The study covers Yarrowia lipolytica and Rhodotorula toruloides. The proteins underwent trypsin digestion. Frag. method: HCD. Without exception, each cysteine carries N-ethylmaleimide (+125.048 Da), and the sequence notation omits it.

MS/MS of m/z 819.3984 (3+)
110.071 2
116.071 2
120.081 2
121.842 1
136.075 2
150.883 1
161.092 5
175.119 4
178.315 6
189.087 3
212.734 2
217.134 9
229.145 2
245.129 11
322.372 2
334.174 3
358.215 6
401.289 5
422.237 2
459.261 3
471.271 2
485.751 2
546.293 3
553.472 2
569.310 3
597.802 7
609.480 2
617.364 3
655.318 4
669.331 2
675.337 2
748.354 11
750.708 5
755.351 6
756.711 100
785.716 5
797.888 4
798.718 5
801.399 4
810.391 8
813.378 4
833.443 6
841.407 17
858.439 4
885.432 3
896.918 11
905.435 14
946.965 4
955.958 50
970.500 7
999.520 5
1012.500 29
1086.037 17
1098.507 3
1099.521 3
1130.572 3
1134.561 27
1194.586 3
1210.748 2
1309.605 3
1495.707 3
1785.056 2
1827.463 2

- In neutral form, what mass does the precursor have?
  That works out to 2455.173 Da: (m/z − 1.00728) × 3.

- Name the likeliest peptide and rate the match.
  TSPFLTQSVWN[+0.9840]SHHSETDLIR
Probability: 99%
Alternative assignments: none

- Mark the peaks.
  m/z 175.119: y1 +R
m/z 401.289: y3 +LI
m/z 617.364: y5 +TD
m/z 833.443: y7 +SE
m/z 970.500: y8 +H
m/z 485.751: y8++
m/z 1194.586: y10 +SH
m/z 597.802: y10++
m/z 1309.605: y11 +N[+0.9840]
m/z 655.318: y11++
m/z 1495.707: y12 +W
m/z 748.354: y12++
m/z 797.888: y13++ +V
m/z 841.407: y14++ +S
m/z 905.435: y15++ +Q
m/z 955.958: y16++ +T
m/z 1012.500: y17++ +L
m/z 1086.037: y18++ +F
m/z 1134.561: y19++ +P
m/z 756.711: y19+++
m/z 785.716: y20+++ +S
m/z 189.087: b2 +TS
m/z 546.293: b5 +PFL
m/z 896.918: y15-NH3++
m/z 946.965: y16-H2O++
m/z 1130.572: b10-NH3
m/z 161.092: a2
m/z 217.134: internal PF-CO
m/z 245.129: internal PF
m/z 358.215: internal PFL
m/z 459.261: internal PFLT
m/z 110.071: H immonium
m/z 120.081: F immonium